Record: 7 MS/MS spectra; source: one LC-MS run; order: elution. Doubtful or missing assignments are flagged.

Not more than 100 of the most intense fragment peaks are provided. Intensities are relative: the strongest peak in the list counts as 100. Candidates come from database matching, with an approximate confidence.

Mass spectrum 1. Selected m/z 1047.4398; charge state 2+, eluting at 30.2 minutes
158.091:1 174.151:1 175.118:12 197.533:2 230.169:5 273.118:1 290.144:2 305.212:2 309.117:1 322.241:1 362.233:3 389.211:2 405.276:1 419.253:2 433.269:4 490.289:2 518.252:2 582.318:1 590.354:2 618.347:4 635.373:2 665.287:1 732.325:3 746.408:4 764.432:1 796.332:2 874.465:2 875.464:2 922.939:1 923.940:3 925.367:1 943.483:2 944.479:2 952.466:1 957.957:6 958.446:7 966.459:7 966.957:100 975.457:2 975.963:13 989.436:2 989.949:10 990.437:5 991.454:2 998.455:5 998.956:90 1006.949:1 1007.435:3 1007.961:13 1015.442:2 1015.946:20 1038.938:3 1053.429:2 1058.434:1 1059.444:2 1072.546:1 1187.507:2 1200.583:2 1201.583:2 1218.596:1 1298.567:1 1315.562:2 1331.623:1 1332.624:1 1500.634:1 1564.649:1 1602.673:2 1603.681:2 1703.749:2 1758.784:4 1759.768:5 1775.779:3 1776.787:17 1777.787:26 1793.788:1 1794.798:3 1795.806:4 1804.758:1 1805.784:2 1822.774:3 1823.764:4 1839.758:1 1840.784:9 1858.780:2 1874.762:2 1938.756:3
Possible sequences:
1. (tmtpro)-GAGQQQS(ph)QEMM(ox)EVDR	probable, 90%
Mods: a TMTpro tag on the N-terminus, phosphorylation on S7 and oxidation on M11
Precursor error: -10.9 ppm
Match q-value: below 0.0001
Explained peaks:
| m/z | ion |
|---|---|
| 158.09 | y1-NH3 |
| 175.12 | y1 |
| 273.12 | y2-NH3 |
| 290.14 | y2 |
| 305.21 | cleaved tag |
| 362.23 | b1 |
| 389.21 | y3 |
| 405.28 | a2 |
| 433.27 | b2 |
| 490.29 | b3 |
| 518.25 | y4 |
| 590.35 | a4 |
| 618.35 | b4 |
| 665.29 | y5 |
| 732.33 | y6-CH4SO |
| 746.41 | b5 |
| 796.33 | y6 |
| 874.47 | b6 |
| 875.46 | b6+i |
| 925.37 | y7 |
| 943.48 | b7-H3PO4 |
| 944.48 | b7-H3PO4+i |
| 998.46 | p-H3PO4^2 |
| 1015.44 | p-CH4SO^2 |
| 1038.94 | p-NH3^2 |
| 1053.43 | y8 |
| 1200.58 | b9-H3PO4 |
| 1201.58 | b9-H3PO4+i |
| 1298.57 | b9 |
| 1331.62 | b10-H3PO4 |
| 1332.62 | b10-H3PO4+i |
| 1804.76 | b13 |

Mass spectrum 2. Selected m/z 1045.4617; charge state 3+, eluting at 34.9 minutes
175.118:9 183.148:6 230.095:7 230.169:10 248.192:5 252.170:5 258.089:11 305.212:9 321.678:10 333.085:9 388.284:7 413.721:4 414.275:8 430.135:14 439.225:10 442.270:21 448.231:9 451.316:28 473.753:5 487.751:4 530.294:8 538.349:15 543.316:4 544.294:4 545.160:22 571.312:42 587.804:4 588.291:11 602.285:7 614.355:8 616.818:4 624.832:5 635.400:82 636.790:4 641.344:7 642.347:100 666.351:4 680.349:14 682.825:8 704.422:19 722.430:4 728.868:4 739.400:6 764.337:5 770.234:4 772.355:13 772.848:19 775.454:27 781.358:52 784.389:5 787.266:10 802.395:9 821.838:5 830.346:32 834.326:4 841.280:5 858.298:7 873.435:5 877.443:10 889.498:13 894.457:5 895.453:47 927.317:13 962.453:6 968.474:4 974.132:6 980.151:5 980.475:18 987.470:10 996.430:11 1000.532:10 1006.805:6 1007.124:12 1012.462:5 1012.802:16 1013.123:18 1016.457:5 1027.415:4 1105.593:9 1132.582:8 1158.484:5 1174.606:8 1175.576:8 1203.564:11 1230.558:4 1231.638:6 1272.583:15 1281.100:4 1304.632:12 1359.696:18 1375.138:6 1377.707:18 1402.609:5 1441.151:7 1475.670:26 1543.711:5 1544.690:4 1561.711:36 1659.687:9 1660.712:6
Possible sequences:
1. (tmtpro)-HEAPSS(ph)PISGQPC(cam)GDDQNAS(ph)PSK(tmtpro)	probable, 85%
2. (tmtpro)-HEAPS(ph)SPISGQPC(cam)GDDQNAS(ph)PSK(tmtpro)	outside chance, 10%
Mods: a TMTpro tag on the N-terminus, phosphorylation on S6, carbamidomethylation on C13, phosphorylation on S20 and a TMTpro tag on K23
Precursor error: -2.5 ppm
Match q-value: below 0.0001
Explained peaks (top candidate):
| m/z | ion |
|---|---|
| 230.10 | int PC(cam)-CO |
| 258.09 | int PC(cam) |
| 305.21 | cleaved tag |
| 321.68 | b3^2 |
| 333.09 | int C(cam)GD |
| 413.72 | b5^2 |
| 414.28 | a1 |
| 430.14 | int PC(cam)GD |
| 442.27 | b1 |
| 448.23 | b6-H3PO4^2 |
| 451.32 | y1 |
| 538.35 | y2 |
| 543.32 | a2 |
| 545.16 | int PC(cam)GDD |
| 571.31 | b2 |
| 602.29 | b8^2 |
| 614.36 | a3 |
| 635.40 | y3 |
| 636.79 | b9-H2O^2 |
| 642.35 | b3 |
| 704.42 | y4-H3PO4 |
| 739.40 | b4 |
| 775.45 | y5-H3PO4 |
| 781.36 | y12-H3PO4^2 |
| 784.39 | y4-H2O |
| 802.40 | y4 |
| 821.84 | y12-NH3^2 |
| 830.35 | y12^2 |
| 873.44 | y5 |
| 889.50 | y6-H3PO4 |
| 895.45 | b6-H3PO4 |
| 987.47 | y6 |
| 1012.80 | p-H3PO4^3 |
| 1105.59 | b8-H3PO4 |
| 1132.58 | y8-H3PO4 |
| 1175.58 | a8 |
| 1203.56 | b8 |
| 1230.56 | y8 |
| 1272.58 | b9-H2O |
| 1304.63 | y10-H3PO4 |
| 1377.71 | b11-H3PO4 |
| 1402.61 | y10 |
| 1475.67 | b11 |
| 1561.71 | y12-H3PO4 |
| 1659.69 | y12 |

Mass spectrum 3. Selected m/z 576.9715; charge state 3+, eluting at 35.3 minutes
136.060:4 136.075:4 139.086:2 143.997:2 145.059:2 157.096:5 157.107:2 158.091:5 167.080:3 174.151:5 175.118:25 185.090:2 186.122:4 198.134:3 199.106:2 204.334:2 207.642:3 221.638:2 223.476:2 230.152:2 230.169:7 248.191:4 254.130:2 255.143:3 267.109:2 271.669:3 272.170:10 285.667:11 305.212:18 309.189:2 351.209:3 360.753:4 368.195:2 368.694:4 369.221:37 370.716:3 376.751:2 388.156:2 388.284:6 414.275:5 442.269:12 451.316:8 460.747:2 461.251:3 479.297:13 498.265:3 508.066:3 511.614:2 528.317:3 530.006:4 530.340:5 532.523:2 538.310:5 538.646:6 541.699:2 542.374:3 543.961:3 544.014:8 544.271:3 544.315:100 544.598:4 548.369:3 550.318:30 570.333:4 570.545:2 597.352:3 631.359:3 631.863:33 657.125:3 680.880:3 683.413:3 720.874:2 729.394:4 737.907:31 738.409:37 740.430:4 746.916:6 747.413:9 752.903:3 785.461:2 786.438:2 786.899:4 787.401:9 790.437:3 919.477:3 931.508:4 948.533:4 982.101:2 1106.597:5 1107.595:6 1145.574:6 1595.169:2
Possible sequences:
1. (tmtpro)-HQLGPSLRS(ph)PPR	secure, 99%
Mods: a TMTpro tag on the N-terminus and phosphorylation on S9
Precursor error: -13.3 ppm
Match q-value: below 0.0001
Taxon: Homo sapiens
Explained peaks:
| m/z | ion |
|---|---|
| 157.10 | int PS-CO |
| 157.11 | y1-H2O |
| 158.09 | y1-NH3 |
| 167.08 | int PS-H2O |
| 175.12 | y1 |
| 185.09 | int PS |
| 221.64 | b1^2 |
| 255.14 | y2-NH3 |
| 272.17 | y2 |
| 285.67 | b2^2 |
| 305.21 | cleaved tag |
| 351.21 | y3-H2O |
| 369.22 | y3 |
| 370.72 | b4^2 |
| 414.28 | a1 |
| 442.27 | b1 |
| 544.32 | p-H3PO4^3 |
| 570.33 | b2 |
| 597.35 | b8^2 |
| 631.86 | b9-H3PO4^2 |
| 683.41 | b3 |
| 740.43 | b4 |
| 948.53 | y9-H3PO4 |

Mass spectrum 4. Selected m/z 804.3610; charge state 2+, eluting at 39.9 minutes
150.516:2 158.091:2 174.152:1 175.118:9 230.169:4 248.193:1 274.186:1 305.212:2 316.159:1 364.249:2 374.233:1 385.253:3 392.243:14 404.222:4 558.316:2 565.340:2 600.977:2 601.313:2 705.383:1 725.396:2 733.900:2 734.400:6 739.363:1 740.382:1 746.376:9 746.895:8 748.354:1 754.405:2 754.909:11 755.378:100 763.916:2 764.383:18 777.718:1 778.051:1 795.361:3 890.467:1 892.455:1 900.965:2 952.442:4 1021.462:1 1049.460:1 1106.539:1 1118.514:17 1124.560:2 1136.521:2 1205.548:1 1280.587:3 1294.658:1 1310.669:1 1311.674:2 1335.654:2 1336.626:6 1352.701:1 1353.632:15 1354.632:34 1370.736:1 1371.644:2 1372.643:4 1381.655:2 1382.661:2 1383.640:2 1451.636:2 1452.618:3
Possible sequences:
1. (tmtpro)-SPS(ph)FGGASEASAR	probable, 90%
2. (tmtpro)-S(ph)PSFGGASEASAR	outside chance, 10%
Mods: a TMTpro tag on the N-terminus and phosphorylation on S3
Precursor error: -14.8 ppm
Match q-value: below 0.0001
Taxon: Homo sapiens
Explained peaks (top candidate):
| m/z | ion |
|---|---|
| 158.09 | y1-NH3 |
| 175.12 | y1 |
| 305.21 | cleaved tag |
| 316.16 | y3-NH3 |
| 364.25 | a1 |
| 392.24 | b1 |
| 404.22 | y4 |
| 558.32 | b3-H3PO4 |
| 705.38 | b4-H3PO4 |
| 748.35 | y8 |
| 755.38 | p-H3PO4^2 |
| 795.36 | p-H2O^2 |
| 890.47 | b7-H3PO4 |
| 952.44 | y10 |
| 1021.46 | y11-H3PO4 |
| 1106.54 | b9-H3PO4 |
| 1118.51 | y12-H3PO4 |

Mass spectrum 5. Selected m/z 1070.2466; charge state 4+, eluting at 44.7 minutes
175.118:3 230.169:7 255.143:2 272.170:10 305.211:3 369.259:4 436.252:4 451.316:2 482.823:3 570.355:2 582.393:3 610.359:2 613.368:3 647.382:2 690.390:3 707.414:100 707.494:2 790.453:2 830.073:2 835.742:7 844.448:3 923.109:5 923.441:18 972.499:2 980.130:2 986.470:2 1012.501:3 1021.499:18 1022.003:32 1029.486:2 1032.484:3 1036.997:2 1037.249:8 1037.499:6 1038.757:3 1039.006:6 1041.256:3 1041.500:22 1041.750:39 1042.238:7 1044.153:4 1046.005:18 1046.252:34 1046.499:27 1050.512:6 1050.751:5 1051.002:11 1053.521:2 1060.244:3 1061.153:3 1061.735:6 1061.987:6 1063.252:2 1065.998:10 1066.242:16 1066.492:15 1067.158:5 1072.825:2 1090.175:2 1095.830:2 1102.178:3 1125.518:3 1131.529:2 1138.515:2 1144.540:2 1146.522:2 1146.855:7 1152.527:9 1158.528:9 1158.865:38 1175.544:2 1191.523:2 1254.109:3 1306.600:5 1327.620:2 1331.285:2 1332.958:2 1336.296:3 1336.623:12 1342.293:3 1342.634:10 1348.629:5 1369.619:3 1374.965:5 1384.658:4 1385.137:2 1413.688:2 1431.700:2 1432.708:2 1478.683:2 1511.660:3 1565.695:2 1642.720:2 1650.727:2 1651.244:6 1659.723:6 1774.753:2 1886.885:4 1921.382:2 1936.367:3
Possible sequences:
1. (tmtpro)-K(tmtpro)LNSSSSSSSNSSNEREDFDSTSSSSST(ph)PPLQPR	outside chance, 25%
2. (tmtpro)-K(tmtpro)LNSSSSSSSNSSNEREDFDSTSSS(ph)SSTPPLQPR	outside chance, 10%
3. (tmtpro)-K(tmtpro)LNSSSSSSSNSSNEREDFDSTSS(ph)SSSTPPLQPR	outside chance, 10%
4. (tmtpro)-K(tmtpro)LNSSSSSSSNSSNEREDFDSTS(ph)SSSSTPPLQPR	outside chance, 5%
Explained peaks (top candidate):
| m/z | ion |
|---|---|
| 175.12 | y1 |
| 255.14 | y2-NH3 |
| 272.17 | y2 |
| 305.21 | cleaved tag |
| 369.26 | b1^2 |
| 436.25 | int PPLQ |
| 482.82 | b3^2 |
| 610.36 | y5 |
| 613.37 | b6^2 |
| 690.39 | y6-NH3 |
| 707.41 | y6 |
| 790.45 | y7-H3PO4 |
| 835.74 | b18^3 |
| 844.45 | b11^2 |
| 923.11 | b20^3 |
| 1066.00 | p-NH3^4 |
| 1066.24 | p-NH3^4+i |
| 1066.49 | p-NH3^4+2i |
| 1072.83 | b25^3 |
| 1413.69 | y14-H3PO4 |
| 1511.66 | y14 |

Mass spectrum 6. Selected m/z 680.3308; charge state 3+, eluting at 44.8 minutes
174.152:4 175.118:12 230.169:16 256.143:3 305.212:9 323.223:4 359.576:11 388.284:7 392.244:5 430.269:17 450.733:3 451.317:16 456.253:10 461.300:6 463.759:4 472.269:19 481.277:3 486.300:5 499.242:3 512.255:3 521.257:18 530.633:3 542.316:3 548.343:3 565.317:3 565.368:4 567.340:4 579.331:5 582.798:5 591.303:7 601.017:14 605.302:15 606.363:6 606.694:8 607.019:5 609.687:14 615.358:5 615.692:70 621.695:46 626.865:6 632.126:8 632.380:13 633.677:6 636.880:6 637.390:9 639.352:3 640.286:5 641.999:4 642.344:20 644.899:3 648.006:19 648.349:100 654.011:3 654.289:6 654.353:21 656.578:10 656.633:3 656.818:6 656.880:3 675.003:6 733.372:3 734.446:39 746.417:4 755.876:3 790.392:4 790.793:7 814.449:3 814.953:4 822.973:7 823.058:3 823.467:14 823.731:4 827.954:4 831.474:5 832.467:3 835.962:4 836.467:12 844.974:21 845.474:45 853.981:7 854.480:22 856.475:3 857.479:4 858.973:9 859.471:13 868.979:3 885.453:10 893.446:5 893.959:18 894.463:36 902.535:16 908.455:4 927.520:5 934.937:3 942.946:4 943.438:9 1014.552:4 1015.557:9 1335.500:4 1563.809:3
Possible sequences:
1. (tmtpro)-NS(ph)TGSGHSAQELPTIR	uncertain, 40%
2. (tmtpro)-NSTGS(ph)GHSAQELPTIR	outside chance, 30%
3. (tmtpro)-NST(ph)GSGHSAQELPTIR	outside chance, 10%
Taxon: Homo sapiens
Explained peaks (top candidate):
| m/z | ion |
|---|---|
| 175.12 | y1 |
| 305.21 | cleaved tag |
| 486.30 | y4 |
| 733.37 | b5-H3PO4 |
| 790.39 | b6-H3PO4 |
| 927.52 | y8 |
| 1014.55 | y9 |

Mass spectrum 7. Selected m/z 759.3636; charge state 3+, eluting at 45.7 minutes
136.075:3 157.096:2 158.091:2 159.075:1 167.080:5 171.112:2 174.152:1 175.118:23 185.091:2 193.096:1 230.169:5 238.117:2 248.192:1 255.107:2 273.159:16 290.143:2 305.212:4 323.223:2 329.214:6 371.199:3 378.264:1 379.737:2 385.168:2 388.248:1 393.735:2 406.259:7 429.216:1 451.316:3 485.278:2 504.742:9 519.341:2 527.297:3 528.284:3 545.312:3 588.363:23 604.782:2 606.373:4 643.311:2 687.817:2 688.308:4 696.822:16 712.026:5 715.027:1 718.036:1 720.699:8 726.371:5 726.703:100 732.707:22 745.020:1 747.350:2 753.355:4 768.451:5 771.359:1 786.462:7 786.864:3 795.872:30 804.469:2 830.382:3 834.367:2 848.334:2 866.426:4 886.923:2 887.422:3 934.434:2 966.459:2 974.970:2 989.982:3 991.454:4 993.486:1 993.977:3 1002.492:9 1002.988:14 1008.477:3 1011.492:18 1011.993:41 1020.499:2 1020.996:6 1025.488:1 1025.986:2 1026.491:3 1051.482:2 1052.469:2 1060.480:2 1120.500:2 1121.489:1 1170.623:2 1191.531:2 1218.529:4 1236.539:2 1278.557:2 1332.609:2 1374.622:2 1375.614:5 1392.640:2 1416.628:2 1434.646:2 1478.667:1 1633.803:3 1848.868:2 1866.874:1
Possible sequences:
1. (tmtpro)-TLS(ph)PTPSAEGYQDVRDR	probable, 85%
2. (tmtpro)-TLSPT(ph)PSAEGYQDVRDR	outside chance, 10%
Mods: a TMTpro tag on the N-terminus and phosphorylation on S3
Precursor error: -5.1 ppm
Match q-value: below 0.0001
Taxon: Homo sapiens
Explained peaks (top candidate):
| m/z | ion |
|---|---|
| 136.08 | immonium Y |
| 157.10 | int PS-CO |
| 158.09 | y1-NH3 |
| 159.08 | int SA |
| 167.08 | int PS-H2O |
| 175.12 | y1 |
| 185.09 | int PS |
| 273.16 | y4^2 |
| 290.14 | y2 |
| 305.21 | cleaved tag |
| 371.20 | int DVR |
| 378.26 | a1 |
| 385.17 | int PSAE |
| 406.26 | b1 |
| 429.22 | y3-NH3 |
| 504.74 | y8^2 |
| 519.34 | b2 |
| 527.30 | y4-H2O |
| 528.28 | y4-NH3 |
| 545.31 | y4 |
| 588.36 | b3-H3PO4 |
| 604.78 | y10^2 |
| 643.31 | y5-NH3 |
| 687.82 | y12-H2O^2 |
| 688.31 | y12-NH3^2 |
| 696.82 | y12^2 |
| 726.70 | p-H3PO4^3 |
| 747.35 | y13^2 |
| 753.36 | p-H2O^3 |
| 786.46 | b5-H3PO4 |
| 786.86 | y14-H2O^2 |
| 795.87 | y14^2 |
| 830.38 | y15-H3PO4^2 |
| 866.43 | b5-H2O |
| 886.92 | y16-H3PO4^2 |
| 887.42 | y16-H3PO4^2+i |
| 934.43 | y7-NH3 |
| 991.45 | y8-NH3 |
| 993.98 | b15^2 |
| 1002.49 | b16-H3PO4^2 |
| 1002.99 | b16-H3PO4^2+i |
| 1008.48 | y8 |
| 1051.48 | b16^2 |
| 1120.50 | y9-NH3 |
| 1170.62 | b9-H3PO4 |
| 1191.53 | y10-NH3 |
| 1278.56 | y11-NH3 |
| 1374.62 | y12-H2O |
| 1375.61 | y12-NH3 |
| 1392.64 | y12 |
| 1633.80 | b13-H3PO4 |

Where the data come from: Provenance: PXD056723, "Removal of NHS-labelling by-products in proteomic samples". The study's record names Homo sapiens and Bos taurus. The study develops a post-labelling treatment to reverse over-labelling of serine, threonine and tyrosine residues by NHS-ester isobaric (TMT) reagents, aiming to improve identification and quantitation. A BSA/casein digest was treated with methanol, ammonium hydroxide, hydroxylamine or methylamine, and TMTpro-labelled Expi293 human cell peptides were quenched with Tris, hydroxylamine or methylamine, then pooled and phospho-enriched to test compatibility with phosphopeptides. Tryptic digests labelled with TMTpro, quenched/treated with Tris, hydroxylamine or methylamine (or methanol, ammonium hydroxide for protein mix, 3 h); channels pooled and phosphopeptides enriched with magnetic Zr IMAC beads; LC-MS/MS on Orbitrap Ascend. Sample details: strain: Expi293; material: cell line tryptic peptides; treatment: pooled quench conditions; extract: phosphopeptide enriched (Zr IMAC); pooled channels: Tris, hydroxylamine, methylamine quench. Digest: trypsin. Fragmentation: HCD; instrument: Orbitrap Ascend.